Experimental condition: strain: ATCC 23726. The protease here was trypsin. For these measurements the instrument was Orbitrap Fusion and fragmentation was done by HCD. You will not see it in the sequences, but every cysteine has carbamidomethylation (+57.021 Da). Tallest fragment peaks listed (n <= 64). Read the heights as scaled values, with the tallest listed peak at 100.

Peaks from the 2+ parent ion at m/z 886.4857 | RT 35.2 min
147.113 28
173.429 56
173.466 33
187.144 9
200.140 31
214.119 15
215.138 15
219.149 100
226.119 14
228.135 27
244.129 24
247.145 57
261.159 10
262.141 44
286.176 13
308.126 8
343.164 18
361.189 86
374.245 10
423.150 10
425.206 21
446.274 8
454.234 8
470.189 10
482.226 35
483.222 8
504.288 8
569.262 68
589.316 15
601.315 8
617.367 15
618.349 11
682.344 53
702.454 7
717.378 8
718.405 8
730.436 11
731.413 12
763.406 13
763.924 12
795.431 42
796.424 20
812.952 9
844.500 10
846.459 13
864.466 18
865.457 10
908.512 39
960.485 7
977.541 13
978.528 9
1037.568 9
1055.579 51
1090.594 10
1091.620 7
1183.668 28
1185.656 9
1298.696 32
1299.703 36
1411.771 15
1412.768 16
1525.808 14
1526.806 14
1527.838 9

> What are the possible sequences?
* FVNLDKFLLLSGYDK, 99%

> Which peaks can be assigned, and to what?
y1 147.113
int(NL-CO) 200.140
int(VN) 214.119
a2 219.149
int(NL) 228.135
y2-H2O 244.129
b2 247.145
int(FL) 261.159
y2 262.141
int(SGY) 308.126
int(NLD) 343.164
b3 361.189
int(FLL) 374.245
int(SGYD) 423.150
y3 425.206
y4 482.226
y5 569.262
y6 682.344
y13++ 763.406
y7 795.431
y14++ 812.952
b7-H2O 846.459
b7 864.466
y8 908.512
b8 977.541
y9-H2O 1037.568
y9 1055.579
y10 1183.668
y11 1298.696
y11 isotope 1299.703
y12 1411.771
y12 isotope 1412.768
y13 1525.808
y13 isotope 1526.806